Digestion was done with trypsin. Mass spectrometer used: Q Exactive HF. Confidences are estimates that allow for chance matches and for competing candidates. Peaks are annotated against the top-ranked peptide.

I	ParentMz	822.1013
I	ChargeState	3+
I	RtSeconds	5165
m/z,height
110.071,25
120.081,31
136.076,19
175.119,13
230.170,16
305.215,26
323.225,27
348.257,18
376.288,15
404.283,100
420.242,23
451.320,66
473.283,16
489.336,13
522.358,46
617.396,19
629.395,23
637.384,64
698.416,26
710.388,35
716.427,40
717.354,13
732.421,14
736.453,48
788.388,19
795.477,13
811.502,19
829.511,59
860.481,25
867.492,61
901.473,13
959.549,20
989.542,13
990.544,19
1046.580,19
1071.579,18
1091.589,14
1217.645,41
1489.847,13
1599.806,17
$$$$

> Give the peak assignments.
y1 +K(tmtpro) 451.320; y2 +A 522.358; y3 +D 637.384; y4 +V 736.453; y5 +M 867.492; b1 +(tmtpro)-V 404.283; b3 +PQ 629.395; b4 +S 716.427; b5 +I 829.511; b6 +C(cam) 989.542; b4-18 698.416; b5-18 811.502; a1 376.288; imm. F 120.081; tag ion 305.215

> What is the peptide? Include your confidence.
(tmtpro)-VPQSIC(cam)TM(ox)FNVMVDAK(tmtpro) (prob. 98%)

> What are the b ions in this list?
b1, b3, b4, b5 and b6.

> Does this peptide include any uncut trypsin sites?
No missed sites.